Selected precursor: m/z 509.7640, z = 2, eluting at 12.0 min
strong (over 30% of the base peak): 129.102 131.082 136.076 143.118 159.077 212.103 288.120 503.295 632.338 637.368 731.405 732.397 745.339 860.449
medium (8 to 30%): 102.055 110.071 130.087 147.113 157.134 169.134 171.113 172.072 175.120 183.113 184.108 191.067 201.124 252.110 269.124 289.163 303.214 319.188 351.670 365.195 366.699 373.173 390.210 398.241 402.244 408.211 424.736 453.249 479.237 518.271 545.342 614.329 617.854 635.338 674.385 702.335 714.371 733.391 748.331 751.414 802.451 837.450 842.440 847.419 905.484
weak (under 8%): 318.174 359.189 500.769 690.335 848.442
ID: SAEVETLNR
Confidence in the match: 99%
Next best: none in contention
Formula: C41H71N13O17 | Calculated mass: 1017.5091 Da | Precursor error: +4.3 ppm | Bonds covered: 7 of 8 | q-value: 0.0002 | From protein: 2-oxoisovalerate oxidoreductase subunit alpha (vorA, Q6LXS7) | Residues: 259-267 | Taxon: Methanococcus maripaludis | Observed mass: 1017.513 Da | Order taken from the database: S1-A2
Peak labels:
y1+ 175.12
y2+ 289.16
y3+ 402.24
y4+ 503.30
y5+ 632.34
y6+ 731.41
y7+ 860.45
b2+ 159.08
b3+ 288.12
y5-H2O+ 614.33
y7-H2O+ 842.44
a2+ 131.08
E immonium 102.06

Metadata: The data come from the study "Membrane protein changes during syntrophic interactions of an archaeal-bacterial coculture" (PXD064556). Species in the dataset: Nitratidesulfovibrio vulgaris str. Hildenborough and Methanococcus maripaludis S2. Conditions of this sample: treatment: monoculture; material: whole cells; medium: CCMA medium, anaerobic, 37 °C; time: stationary phase. enzyme=trypsin. Mass spectrometer: Orbitrap Exploris 480. Fragmentation method: HCD.